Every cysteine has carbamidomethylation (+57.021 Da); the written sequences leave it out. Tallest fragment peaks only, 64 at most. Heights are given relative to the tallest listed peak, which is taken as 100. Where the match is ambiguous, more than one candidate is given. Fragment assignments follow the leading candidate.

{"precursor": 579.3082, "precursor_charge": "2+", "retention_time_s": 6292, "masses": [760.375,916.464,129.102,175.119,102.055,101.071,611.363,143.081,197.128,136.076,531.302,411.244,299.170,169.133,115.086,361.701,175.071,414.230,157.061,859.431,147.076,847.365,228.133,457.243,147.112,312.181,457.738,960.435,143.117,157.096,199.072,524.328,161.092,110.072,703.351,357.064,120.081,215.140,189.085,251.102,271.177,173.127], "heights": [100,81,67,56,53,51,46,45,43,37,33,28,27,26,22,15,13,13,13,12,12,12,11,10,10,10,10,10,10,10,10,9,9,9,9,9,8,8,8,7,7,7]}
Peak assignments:
mz,ion
115.086,a2
143.081,b2
175.119,y1
228.133,internal-AVG
271.177,a4
299.170,b4
531.302,y4
703.351,y6
760.375,y7
859.431,y8
916.464,y9
Proposed peptides:
1. AAVGVGGDAWVR: secure, 99%
Elemental formula: C51H80N16O15
Calculated monoisotopic mass: 1156.5989 Da
Mass error: +2.5 ppm
Share of listed intensity explained: 41%
Precursor neutral mass: 1156.602 Da
Residues the ladder does not order: G7-D8, A9-V11

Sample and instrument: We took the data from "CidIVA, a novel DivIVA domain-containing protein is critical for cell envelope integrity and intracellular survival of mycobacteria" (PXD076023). The study examines the function of DivIVA-domain proteins of Mycobacterium smegmatis, here the interaction partners of Msm5083 in lipid biogenesis. Anti-FLAG immunoprecipitates from a strain expressing 3XFLAG-tagged Msm5083 and from a control strain carrying the empty 3XFLAG vector, both grown 12 h, were compared in four biological replicates each. Sample details: organism: Mycobacterium smegmatis; material: cell lysate immunoprecipitate; treatment: anti-FLAG pull-down; time: 12 h growth. Digestion: trypsin. Fragmentation was carried out by HCD, with orbitrap as the instrument.